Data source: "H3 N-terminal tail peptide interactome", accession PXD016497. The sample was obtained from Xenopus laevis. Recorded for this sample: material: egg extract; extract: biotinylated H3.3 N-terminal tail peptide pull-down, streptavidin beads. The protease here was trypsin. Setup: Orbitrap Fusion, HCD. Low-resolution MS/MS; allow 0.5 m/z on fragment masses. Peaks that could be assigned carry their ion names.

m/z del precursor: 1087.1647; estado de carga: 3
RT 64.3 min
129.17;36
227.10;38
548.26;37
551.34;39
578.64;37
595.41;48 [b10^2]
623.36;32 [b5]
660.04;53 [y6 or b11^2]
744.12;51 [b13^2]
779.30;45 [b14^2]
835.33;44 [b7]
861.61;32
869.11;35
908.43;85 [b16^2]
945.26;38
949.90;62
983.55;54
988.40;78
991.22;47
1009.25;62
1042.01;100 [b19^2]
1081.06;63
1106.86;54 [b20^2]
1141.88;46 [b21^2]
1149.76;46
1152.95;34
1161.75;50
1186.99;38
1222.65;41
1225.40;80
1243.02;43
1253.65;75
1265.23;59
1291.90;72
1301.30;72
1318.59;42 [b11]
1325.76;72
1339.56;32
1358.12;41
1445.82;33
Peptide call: KEDLHPDQPEEPAAEEPAVEATESIEQVGD
Est. probability: 90%
Elemental formula: C137H211N35O57 | Calculated monoisotopic mass: 3258.4688 Da | Mass error: +1.1 ppm | Bond coverage: 10 of 29 | Observed mass: 3258.472 Da | Order not fixed by the main ion series: K1-H5, P6-D7, Q8-E10, P12-A13, P17-V19, T22-D30